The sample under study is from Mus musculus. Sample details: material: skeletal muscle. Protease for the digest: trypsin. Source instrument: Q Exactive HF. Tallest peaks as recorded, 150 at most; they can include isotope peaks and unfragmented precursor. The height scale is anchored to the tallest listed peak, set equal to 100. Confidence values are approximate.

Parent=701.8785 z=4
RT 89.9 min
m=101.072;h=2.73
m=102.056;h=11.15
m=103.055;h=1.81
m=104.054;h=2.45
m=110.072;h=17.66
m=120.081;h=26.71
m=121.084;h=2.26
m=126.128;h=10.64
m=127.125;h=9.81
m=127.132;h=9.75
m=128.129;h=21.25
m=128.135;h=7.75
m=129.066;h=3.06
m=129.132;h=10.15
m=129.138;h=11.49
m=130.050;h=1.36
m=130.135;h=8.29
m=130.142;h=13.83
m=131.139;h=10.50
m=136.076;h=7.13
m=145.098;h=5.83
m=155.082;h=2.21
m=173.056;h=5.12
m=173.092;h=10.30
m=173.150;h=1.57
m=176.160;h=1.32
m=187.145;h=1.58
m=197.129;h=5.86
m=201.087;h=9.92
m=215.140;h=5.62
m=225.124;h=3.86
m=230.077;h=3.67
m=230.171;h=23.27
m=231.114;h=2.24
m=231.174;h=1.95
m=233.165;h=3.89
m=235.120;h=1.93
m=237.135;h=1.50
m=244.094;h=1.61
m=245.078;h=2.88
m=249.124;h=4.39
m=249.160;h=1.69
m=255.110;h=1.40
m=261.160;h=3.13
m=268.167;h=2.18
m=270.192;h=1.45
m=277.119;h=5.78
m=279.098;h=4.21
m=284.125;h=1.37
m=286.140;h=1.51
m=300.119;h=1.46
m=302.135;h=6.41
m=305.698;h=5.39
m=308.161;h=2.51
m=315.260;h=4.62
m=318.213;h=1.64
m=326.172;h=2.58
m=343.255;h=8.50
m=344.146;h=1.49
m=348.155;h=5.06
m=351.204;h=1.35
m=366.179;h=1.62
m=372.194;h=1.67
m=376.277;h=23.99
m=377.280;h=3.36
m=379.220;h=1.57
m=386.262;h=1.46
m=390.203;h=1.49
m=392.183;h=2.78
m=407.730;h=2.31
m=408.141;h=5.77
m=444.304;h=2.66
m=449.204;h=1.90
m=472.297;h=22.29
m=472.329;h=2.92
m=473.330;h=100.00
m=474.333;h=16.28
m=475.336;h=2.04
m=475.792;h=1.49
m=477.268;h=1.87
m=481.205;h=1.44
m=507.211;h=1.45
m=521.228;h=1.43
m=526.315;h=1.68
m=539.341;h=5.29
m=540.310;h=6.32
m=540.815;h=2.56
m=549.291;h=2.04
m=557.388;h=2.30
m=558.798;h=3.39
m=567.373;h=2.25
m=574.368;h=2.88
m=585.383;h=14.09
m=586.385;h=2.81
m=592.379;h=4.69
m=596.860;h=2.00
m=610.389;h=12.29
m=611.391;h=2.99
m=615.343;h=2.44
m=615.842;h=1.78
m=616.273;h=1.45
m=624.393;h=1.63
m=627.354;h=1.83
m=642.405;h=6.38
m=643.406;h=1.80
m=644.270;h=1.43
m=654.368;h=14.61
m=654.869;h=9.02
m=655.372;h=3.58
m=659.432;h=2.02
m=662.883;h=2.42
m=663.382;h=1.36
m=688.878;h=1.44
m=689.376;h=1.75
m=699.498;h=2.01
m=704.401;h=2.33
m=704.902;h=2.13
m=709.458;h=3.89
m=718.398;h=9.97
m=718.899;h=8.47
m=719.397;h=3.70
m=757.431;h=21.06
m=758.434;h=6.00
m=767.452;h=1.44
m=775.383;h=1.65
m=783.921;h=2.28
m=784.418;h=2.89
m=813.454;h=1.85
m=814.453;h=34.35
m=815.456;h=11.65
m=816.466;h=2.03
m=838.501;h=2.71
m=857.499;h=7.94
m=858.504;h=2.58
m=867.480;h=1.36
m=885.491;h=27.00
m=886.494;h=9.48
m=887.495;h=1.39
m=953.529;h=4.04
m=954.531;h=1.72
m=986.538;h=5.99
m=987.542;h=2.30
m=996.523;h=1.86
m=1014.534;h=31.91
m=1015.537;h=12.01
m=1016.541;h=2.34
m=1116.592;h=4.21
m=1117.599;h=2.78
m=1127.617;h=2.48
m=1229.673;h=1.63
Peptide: (tmt)-IEIGDGAELTAEFLYDEVHPK(tmt) (confidence 99%)
Modified residues: a TMT 6/10/11-plex tag on the N-terminus and a TMT 6/10/11-plex tag on K21
Formula: C122[13C]8H200N26[15N]2O40
Explained intensity: 85%
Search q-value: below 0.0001
Protein: Twinfilin-2 (Twf2, Q9Z0P5)
Location: 295-315
Measured neutral mass: 2803.485 Da
Order taken from the database: T10-E12
Peak identities: 101.072 [internal GA-CO] | 102.056 [imm E] | 110.072 [imm H] | 120.081 [imm F] | 121.084 [imm F iso1] | 126.128 [tag reporter] | 127.125 [tag reporter] | 127.132 [tag reporter] | 128.129 [tag reporter] | 128.135 [tag reporter] | 129.066 [internal GA] | 129.132 [tag reporter] | 129.138 [tag reporter] | 130.135 [tag reporter] | 130.142 [tag reporter] | 131.139 [tag reporter] | 136.076 [imm Y] | 145.098 [internal TA-CO] | 155.082 [internal TA-H2O] | 173.056 [internal GD] | 173.092 [internal TA] | 187.145 [internal LT-CO] | 197.129 [internal LT-H2O] | 201.087 [internal AE] | 215.140 [internal LT] | 230.077 [internal GDG] | 230.171 [whole tag] | 231.174 [whole tag iso1] | 233.165 [internal FL-CO] | 235.120 [internal HP] | 237.135 [internal VH] | 244.094 [internal DGA] | 245.078 [internal DE] | 249.124 [internal EF-CO] | 261.160 [internal FL] | 277.119 [internal EF] | 279.098 [internal YD] | 284.125 [internal TAE-H2O] | 286.140 [internal IGD] | 302.135 [internal TAE] | 305.698 [y3++] | 315.260 [a1] | 343.255 [b1] | 344.146 [internal DEV] | 348.155 [internal AEF] | 366.179 [internal EVH] | 372.194 [internal EFL-H2O] | 376.277 [y1] | 377.280 [y1 iso1] | 390.203 [internal EFL] | 392.183 [internal LYD] | 408.141 [internal YDE] | 444.304 [a2] | 449.204 [internal TAEF] | 472.297 [b2] | 473.330 [y2] | 474.333 [y2 iso1] | 475.336 [y2 iso2] | 477.268 [y6++] | 481.205 [internal DEVH] | 507.211 [internal YDEV] | 521.228 [internal LYDE] | 557.388 [a3] | 558.798 [y7++] | 567.373 [b3-H2O] | 585.383 [b3] | 586.385 [b3 iso1] | 592.379 [y3-H2O] | 610.389 [y3] | 611.391 [y3 iso1] | 615.343 [y8++] | 615.842 [y8++ iso1] | 624.393 [b4-H2O] | 642.405 [b4] | 643.406 [b4 iso1] | 688.878 [y9++] | 689.376 [y9++ iso1] | 709.458 [y4] | 757.431 [b5] | 758.434 [b5 iso1] | 814.453 [b6] | 815.456 [b6 iso1] | 816.466 [b6 iso2] | 838.501 [y5] | 857.499 [a7] | 858.504 [a7 iso1] | 867.480 [b7-H2O] | 885.491 [b7] | 886.494 [b7 iso1] | 887.495 [b7 iso2] | 953.529 [y6] | 954.531 [y6 iso1] | 986.538 [a8] | 987.542 [a8 iso1] | 996.523 [b8-H2O] | 1014.534 [b8] | 1015.537 [b8 iso1] | 1016.541 [b8 iso2] | 1116.592 [y7] | 1117.599 [y7 iso1] | 1127.617 [b9] | 1229.673 [y8]